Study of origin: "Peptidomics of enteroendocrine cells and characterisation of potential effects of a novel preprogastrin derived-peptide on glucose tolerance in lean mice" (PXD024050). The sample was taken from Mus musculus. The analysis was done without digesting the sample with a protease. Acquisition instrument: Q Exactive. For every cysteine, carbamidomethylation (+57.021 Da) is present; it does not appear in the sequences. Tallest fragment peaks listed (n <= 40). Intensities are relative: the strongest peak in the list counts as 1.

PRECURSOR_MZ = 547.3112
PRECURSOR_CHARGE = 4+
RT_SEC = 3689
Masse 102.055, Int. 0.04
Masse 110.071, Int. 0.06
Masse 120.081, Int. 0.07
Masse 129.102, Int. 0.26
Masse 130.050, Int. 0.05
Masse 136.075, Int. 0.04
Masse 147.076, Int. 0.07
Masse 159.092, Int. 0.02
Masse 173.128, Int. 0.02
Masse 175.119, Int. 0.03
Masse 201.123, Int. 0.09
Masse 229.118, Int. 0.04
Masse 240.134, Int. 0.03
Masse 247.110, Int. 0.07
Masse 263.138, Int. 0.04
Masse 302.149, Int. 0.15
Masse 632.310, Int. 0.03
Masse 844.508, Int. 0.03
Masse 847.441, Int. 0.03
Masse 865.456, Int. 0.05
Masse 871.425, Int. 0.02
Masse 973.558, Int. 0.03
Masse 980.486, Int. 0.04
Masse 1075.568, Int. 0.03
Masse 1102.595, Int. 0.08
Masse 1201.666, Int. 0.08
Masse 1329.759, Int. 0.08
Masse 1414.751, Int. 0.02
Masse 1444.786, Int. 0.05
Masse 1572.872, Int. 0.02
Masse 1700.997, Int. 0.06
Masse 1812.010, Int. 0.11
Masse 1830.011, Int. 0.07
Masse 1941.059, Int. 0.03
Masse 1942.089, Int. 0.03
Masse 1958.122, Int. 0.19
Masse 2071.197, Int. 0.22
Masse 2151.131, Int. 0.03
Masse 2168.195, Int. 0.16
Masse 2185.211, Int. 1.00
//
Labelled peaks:
ion	m/z
Imm-E	102.055
y1	175.119
a2	201.123
b2	229.118
y7	844.508
y8	973.558
y9	1102.595
y10	1201.666
y11	1329.759
y12	1444.786
y13	1572.872
y15-H2O	1812.010
y15	1830.011
y16	1958.122
y17	2071.197
Peptide candidates:
  DLKEKKDKVEEKAGRKER (confidence 0.99)
Monoisotopic mass: 2185.2179 Da
Matched intensity: 32%
Bonds covered: 11 of 17
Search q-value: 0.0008
Protein: Parathymosin (Ptms, Q9D0J8)
Protein positions: 16-33
Protein's organism: Mus musculus
Neutral mass: 2185.216 Da
Residues whose order the peaks leave open: E4-K5, K12-E17